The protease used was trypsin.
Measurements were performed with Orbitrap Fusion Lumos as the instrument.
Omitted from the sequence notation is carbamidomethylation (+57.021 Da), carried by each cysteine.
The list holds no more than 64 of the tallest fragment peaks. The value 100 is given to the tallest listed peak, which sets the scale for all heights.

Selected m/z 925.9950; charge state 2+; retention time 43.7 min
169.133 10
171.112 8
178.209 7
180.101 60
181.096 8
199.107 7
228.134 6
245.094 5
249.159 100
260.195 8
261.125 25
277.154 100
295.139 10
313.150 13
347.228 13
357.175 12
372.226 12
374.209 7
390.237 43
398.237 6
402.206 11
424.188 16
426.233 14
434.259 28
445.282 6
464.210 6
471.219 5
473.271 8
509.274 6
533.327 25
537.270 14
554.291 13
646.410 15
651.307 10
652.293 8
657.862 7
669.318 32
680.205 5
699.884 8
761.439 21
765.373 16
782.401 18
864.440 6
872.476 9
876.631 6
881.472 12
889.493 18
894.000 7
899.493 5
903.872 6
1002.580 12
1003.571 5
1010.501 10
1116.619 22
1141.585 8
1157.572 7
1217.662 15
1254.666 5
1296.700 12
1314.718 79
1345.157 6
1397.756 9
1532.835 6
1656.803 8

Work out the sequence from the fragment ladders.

The neutral mass of the precursor (m/z 925.9950, 2+) is 1849.975 Da.

y series, C-terminal end first, starting from the mass of water plus a proton (19.018):
y2 260.195: +241.177 = possibly K + L/I (order not shown)
y3 347.228: +87.033 = S
y4 434.259: +87.031 = S
y5 533.327: +99.068 = V
y6 646.410: +113.083 = L/I
y7 761.439: +115.029 = D
y8 889.493: +128.054 = Q
y9 1002.580: +113.087 = L/I
y10 1116.619: +114.039 = N
y11 1217.662: +101.043 = T
y12 1314.718: +97.056 = P
What remains between the final y ion and the whole peptide (MH+)? 536.26 = an unresolved gap

b ladder (N-terminus first), start = proton (1.007):
b2 277.154: +276.147 = possibly L/I + Y (order not shown)
b3 390.237: +113.083 = L/I
b4 537.270: +147.033 = M(+15.99)

The steps fix [276.147]LM[+15.9949]PTNLQDLVSS[241.177], where a mass stands for residues that they leave open. L stands for leucine or isoleucine, which have the same mass.

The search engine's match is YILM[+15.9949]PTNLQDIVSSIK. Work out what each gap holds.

- YI: calculated 276.147, observed 276.147
- IK: calculated 241.179, observed 241.177
The whole peptide comes to 1849.986 Da, against 1849.975 measured.

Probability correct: 99%
Peak assignments:
171.112 → internal PT-CO
181.096 → internal PT-H2O
199.107 → internal PT
228.134 → internal NL
245.094 → internal M[+15.9949]P
249.159 → a2
260.195 → y2
261.125 → internal LM[+15.9949]
277.154 → b2
295.139 → internal PTN-H2O
313.150 → internal PTN
347.228 → y3
357.175 → internal LQD
372.226 → b3-H2O
374.209 → internal ILM[+15.9949]
390.237 → b3
426.233 → internal PTNL
434.259 → y4
471.219 → internal NLQD
473.271 → b4-CH4SO
509.274 → a4
533.327 → y5
537.270 → b4
554.291 → internal PTNLQ
646.410 → y6
657.862 → y12++
669.318 → internal PTNLQD
761.439 → y7
872.476 → y8-NH3
889.493 → y8
894.000 → precursor-CH4SO++
1002.580 → y9
1116.619 → y10
1141.585 → b10-CH4SO
1217.662 → y11
1254.666 → b11-CH4SO
1296.700 → y12-H2O
1314.718 → y12
1397.756 → y13-CH4SO